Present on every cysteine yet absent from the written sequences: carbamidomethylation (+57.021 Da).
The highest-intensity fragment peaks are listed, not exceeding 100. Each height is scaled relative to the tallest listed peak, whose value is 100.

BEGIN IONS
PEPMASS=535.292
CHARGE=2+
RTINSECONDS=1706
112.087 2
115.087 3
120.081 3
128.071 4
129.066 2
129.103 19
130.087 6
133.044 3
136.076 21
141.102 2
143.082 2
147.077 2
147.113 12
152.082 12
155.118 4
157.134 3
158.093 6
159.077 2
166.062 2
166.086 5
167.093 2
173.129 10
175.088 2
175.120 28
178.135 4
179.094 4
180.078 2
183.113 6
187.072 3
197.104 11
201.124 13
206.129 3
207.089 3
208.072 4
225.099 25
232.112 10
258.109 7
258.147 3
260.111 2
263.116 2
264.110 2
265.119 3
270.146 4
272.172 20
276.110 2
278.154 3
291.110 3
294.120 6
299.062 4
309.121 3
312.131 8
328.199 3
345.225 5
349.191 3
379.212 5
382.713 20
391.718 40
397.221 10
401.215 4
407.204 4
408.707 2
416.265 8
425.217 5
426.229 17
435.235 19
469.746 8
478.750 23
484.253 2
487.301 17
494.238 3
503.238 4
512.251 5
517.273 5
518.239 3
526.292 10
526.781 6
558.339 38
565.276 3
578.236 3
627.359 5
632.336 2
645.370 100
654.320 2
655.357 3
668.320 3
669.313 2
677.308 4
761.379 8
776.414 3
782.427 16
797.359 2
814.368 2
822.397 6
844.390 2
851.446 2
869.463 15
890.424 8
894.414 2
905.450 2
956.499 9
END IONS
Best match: LSSHSAAAGLR
ID confidence: 99%
Mods: none
Calculated monoisotopic mass: 1068.5676 Da
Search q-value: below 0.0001
Fragment ions: 112.087 [imm R-NH3]; 115.087 [int. AA-CO]; 129.066 [int. AG]; 143.082 [int. AA]; 158.093 [y1-NH3]; 159.077 [int. SA]; 173.129 [a2]; 175.120 [y1]; 183.113 [b2-H2O]; 197.104 [int. SH-CO]; 201.124 [b2]; 207.089 [int. SH-H2O]; 225.099 [int. SH]; 270.146 [b3-H2O]; 294.120 [int. SSH-H2O]; 312.131 [int. SSH]; 328.199 [y3-NH3]; 345.225 [y3]; 382.713 [y8-H2O++]; 391.718 [y8++]; 397.221 [a4]; 407.204 [b4-H2O]; 416.265 [y4]; 425.217 [b4]; 426.229 [y9-H2O++]; 435.235 [y9++]; 469.746 [y10-H2O++]; 478.750 [y10++]; 484.253 [a5]; 487.301 [y5]; 494.238 [b5-H2O]; 512.251 [b5]; 526.292 [precursor-H2O++]; 526.781 [precursor-NH3++]; 558.339 [y6]; 565.276 [b6-H2O]; 627.359 [y7-H2O]; 645.370 [y7]; 654.320 [b7]; 782.427 [y8]; 851.446 [y9-H2O]; 869.463 [y9]; 956.499 [y10]

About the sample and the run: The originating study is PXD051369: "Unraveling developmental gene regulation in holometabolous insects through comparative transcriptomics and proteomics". Species sampled: Bombyx mori. Enzyme used for proteolysis: trypsin. These are HCD spectra acquired on Orbitrap Exploris 480.